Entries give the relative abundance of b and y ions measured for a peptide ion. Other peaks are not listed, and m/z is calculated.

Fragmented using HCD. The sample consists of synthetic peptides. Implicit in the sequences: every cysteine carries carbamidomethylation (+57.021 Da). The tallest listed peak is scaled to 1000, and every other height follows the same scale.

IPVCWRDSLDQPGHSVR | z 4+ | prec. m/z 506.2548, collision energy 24
211.144, 48 <b_2>
326.680, 71 <y_6^2>
361.219, 24 <y_3>
390.709, 48 <y_7^2>
498.278, 24 <y_4>
518.259, 24 <y_13^3>
571.602, 119 <y_14^3>
604.625, 310 <y_15^3>
621.800, 71 <b_10^2>
636.976, 1000 <y_16^3>
652.353, 95 <y_6>
685.830, 24 <b_11^2>
856.900, 48 <y_14^2>

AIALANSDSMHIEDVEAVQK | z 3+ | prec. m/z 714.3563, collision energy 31
147.113, 180 <y_1>
185.128, 1000 <b_2>
256.166, 780 <b_3>
275.171, 250 <y_2>
369.250, 70 <b_4>
374.240, 100 <y_3>
440.287, 20 <b_5>
445.277, 130 <y_4>
574.320, 70 <y_5>
584.304, 130 <y_10^2>
649.824, 20 <y_11^2>
673.388, 100 <y_6>
693.340, 80 <y_12^2>
750.854, 80 <y_13^2>
756.389, 10 <b_8>
788.415, 80 <y_7>
794.370, 200 <y_14^2>
851.391, 350 <y_15^2>
886.910, 630 <y_16^2>
917.457, 190 <y_8>
943.452, 250 <y_17^2>
978.970, 390 <y_18^2>
1030.542, 150 <y_9>
1111.520, 30 <b_11>
1167.600, 140 <y_10>
1298.641, 40 <y_11>
1385.673, 20 <y_12>
1500.700, 30 <y_13>
1587.732, 10 <y_14>

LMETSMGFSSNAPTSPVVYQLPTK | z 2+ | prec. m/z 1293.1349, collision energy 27
345.213, 450 <y_3>
374.174, 20 <b_3>
458.297, 170 <y_4>
562.254, 30 <b_5>
586.356, 90 <y_5>
693.295, 30 <b_6>
749.419, 290 <y_6>
848.488, 130 <y_7>
897.384, 80 <b_8>
1044.609, 270 <y_9>
1056.027, 30 <y_20^2>
1131.641, 110 <y_10>
1185.491, 40 <b_11>
1256.529, 340 <b_12>
1329.741, 1000 <y_12>
1400.778, 210 <y_13>
1514.821, 120 <y_14>
1601.853, 100 <y_15>
1688.885, 180 <y_16>
1892.975, 70 <y_18>

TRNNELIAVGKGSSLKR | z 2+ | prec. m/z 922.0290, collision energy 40
175.119, 1000 <y_1>
258.156, 170 <b_2>
303.214, 90 <y_2>
372.199, 80 <b_3>
416.298, 50 <y_3>
486.242, 50 <b_4>
503.330, 50 <y_4>
590.362, 40 <y_5>
615.284, 280 <b_5>
627.352, 40 <b_12^2>
647.383, 160 <y_6>
728.369, 180 <b_6>
775.478, 80 <y_7>
832.500, 380 <y_8>
834.973, 30 <b_16^2>
841.453, 120 <b_7>
871.505, 80 <y_16^2>
912.490, 250 <b_8>
931.568, 230 <y_9>
1002.605, 480 <y_10>
1011.558, 120 <b_9>
1068.580, 80 <b_10>
1115.690, 310 <y_11>
1196.675, 90 <b_11>
1228.774, 230 <y_12>
1357.816, 80 <y_13>
1471.859, 50 <y_14>
1585.902, 80 <y_15>
1668.939, 90 <b_16>

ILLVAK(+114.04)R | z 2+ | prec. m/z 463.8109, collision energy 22
227.175, 690 <b_2>
340.259, 210 <b_3>
350.727, 220 <y_5^2>
407.269, 90 <y_6^2>
417.257, 50 <y_2>
439.328, 60 <b_4>
488.294, 330 <y_3>
510.365, 20 <b_5>
587.362, 460 <y_4>
700.446, 1000 <y_5>
752.503, 20 <b_6>
813.531, 100 <y_6>

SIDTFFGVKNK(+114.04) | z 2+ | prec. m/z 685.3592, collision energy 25
201.123, 250 <b_2>
261.156, 150 <y_1>
316.150, 240 <b_3>
375.199, 190 <y_2>
403.730, 20 <y_6^2>
417.198, 310 <b_4>
477.264, 40 <y_7^2>
503.294, 450 <y_3>
527.788, 50 <y_8^2>
564.266, 160 <b_5>
585.301, 260 <y_9^2>
602.362, 170 <y_4>
641.843, 20 <y_10^2>
659.383, 890 <y_5>
711.335, 100 <b_6>
768.356, 40 <b_7>
806.452, 1000 <y_6>
867.425, 70 <b_8>
953.520, 320 <y_7>
995.520, 10 <b_9>
1054.568, 180 <y_8>
1109.563, 70 <b_10>
1169.595, 350 <y_9>

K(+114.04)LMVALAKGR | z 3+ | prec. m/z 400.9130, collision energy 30
175.119, 240 <y_1>
180.621, 70 <y_3^2>
216.140, 160 <y_4^2>
232.140, 270 <y_2>
272.682, 150 <y_5^2>
308.200, 310 <y_6^2>
356.229, 120 <b_2>
357.735, 260 <y_7^2>
360.235, 480 <y_3>
423.255, 860 <y_8^2>
431.272, 1000 <y_4>
479.797, 500 <y_9^2>
487.270, 200 <b_3>
544.357, 670 <y_5>
586.338, 100 <b_4>
615.394, 980 <y_6>
657.375, 130 <b_5>
714.462, 420 <y_7>
845.503, 290 <y_8>
958.587, 110 <y_9>